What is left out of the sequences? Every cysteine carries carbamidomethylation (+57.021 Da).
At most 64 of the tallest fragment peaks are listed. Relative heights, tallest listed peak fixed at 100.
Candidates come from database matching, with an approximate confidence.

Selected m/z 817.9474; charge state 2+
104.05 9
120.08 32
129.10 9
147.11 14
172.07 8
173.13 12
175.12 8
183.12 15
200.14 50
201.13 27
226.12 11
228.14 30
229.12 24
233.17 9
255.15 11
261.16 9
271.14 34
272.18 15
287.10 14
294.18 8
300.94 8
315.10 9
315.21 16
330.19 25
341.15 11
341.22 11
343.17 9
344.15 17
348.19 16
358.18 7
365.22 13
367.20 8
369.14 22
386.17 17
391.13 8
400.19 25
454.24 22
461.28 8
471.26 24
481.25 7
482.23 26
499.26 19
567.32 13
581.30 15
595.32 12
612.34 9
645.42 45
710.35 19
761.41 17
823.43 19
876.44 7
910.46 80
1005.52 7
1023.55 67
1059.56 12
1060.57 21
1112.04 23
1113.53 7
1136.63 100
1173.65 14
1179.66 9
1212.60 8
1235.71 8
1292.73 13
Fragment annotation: 1136.63 is y10, 910.46 is y8, 1023.55 is y9, 271.14 is int NGV, 120.08 is imm. F, 201.13 is a2, 482.23 is b5-NH3, 400.19 is b4, 471.26 is a5, 229.12 is b2, 710.35 is y6, 499.26 is b5, 823.43 is y7, 386.17 is int DNGV, 761.41 is y14++, 348.19 is y3-NH3, 581.30 is y5, 287.10 is int DNG, 147.11 is y1, 1292.73 is y12, 365.22 is y3, 595.32 is b6-NH3, 129.10 is y1-H2O, 343.17 is b3, 612.34 is b6, 1235.71 is y11, 172.07 is int NG, 294.18 is y2, 481.25 is b5-H2O
Peptide: LDNGVLLSLETDAFK (99%)
Mods: none | Elemental formula: C73H119N17O25 | Theoretical neutral mass: 1633.8563 Da | Protein match: SNF2 helicase associated domain-containing protein (RAK27_05720, A0AAW9JRB4) | Organism: Carnobacterium maltaromaticum | Order taken from the database: T11-D12

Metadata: Conditions of this sample: material: bacterial cells; medium: meat simulation medium; time: exponential growth phase. Cleavage enzyme: trypsin. Setup: Q Exactive HF-X, HCD.